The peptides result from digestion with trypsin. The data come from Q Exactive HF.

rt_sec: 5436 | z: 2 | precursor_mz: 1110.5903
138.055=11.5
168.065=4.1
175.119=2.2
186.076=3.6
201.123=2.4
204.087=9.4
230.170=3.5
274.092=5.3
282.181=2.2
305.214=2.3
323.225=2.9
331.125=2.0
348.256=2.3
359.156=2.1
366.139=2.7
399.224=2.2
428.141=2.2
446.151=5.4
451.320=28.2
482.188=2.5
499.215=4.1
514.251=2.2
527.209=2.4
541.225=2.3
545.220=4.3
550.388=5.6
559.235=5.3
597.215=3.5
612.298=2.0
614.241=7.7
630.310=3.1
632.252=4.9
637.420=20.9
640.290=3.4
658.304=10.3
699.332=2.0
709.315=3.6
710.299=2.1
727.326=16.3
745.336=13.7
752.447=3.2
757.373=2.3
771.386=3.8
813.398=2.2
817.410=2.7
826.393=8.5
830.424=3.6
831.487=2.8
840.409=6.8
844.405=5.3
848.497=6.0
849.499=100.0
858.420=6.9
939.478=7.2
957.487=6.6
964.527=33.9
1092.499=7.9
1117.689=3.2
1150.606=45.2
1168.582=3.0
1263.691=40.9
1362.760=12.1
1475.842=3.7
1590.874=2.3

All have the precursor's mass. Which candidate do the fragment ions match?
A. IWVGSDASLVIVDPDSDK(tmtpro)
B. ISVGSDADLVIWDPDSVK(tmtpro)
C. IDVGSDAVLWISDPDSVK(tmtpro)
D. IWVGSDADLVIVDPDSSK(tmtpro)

Option B. The matched b and y ions number 1 for A, 16 for B, 8 for C and 2 for D.

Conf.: confident
Identified fragments:
849.499 y5
1150.606 y7
1263.691 y8
964.527 y6
451.320 y1
637.420 y3
727.326 b8-H2O
745.336 b8
1362.760 y9
939.478 b10-H2O
858.420 b9
840.409 b9-H2O
957.487 b10
550.388 y2
1475.842 y10
830.424 a9
752.447 y4
630.310 b7
831.487 y5-H2O
201.123 b2
1590.874 y11
305.214 intact tag
282.181 b3-H2O
399.224 ADLV internal
359.156 VGSD internal
612.298 b7-H2O
331.125 GSDA internal